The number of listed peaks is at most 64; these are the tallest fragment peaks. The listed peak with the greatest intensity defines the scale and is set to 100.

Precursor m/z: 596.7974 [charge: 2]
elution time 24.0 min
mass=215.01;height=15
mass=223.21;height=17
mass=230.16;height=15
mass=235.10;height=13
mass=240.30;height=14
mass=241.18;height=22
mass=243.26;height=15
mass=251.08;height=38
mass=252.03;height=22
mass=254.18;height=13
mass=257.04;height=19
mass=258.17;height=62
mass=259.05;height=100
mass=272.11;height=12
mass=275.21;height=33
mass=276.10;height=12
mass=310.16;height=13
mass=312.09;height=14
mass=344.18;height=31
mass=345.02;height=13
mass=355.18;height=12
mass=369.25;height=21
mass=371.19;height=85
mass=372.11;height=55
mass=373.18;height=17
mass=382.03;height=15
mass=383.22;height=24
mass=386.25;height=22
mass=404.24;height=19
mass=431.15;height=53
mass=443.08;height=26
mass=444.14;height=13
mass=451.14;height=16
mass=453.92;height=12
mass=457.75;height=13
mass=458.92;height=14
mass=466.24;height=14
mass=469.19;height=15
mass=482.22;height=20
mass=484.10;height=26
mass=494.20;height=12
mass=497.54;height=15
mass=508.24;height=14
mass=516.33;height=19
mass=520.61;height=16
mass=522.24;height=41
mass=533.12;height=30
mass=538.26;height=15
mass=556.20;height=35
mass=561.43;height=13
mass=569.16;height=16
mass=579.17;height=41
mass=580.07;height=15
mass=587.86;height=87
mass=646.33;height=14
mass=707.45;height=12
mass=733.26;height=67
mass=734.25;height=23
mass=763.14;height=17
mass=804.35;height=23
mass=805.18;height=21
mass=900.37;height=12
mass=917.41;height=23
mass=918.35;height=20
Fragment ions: 275.21 [y(2) +QK], 404.24 [y(3) +E], 533.12 [y(4) +E], 646.33 [y(5) +I], 733.26 [y(6) +S], 804.35 [y(7) +A], 917.41 [y(8) +L], 259.05 [b(2)-NH3], 371.19 [b(3)-H2O], 443.08 [b(4)-NH3], 900.37 [b(8)-H2O or y(8)-NH3], 587.86 [prec-H2O++], 734.25 [y(6) iso1]
Proposed peptide: QM[+15.9949]LASIEEQK (0.99)
Formula: C49H85N13O19S
Monoisotopic mass: 1191.5805 Da
Precursor mass error: -0.2 ppm
Matched intensity: 34%
Cleavages seen: 7 of 9
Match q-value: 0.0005
Species: Bacillus subtilis

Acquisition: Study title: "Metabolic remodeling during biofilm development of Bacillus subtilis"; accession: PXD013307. Derived from Bacillus subtilis subsp. subtilis NCIB 3610 = ATCC 6051 = DSM 10. The sample: strain: NCIB 3610; material: pellicle biofilm cells; time: 28 h. The protease used was trypsin. MS/MS fragmentation: HCD. Expect fragment mass errors of up to 0.5 m/z.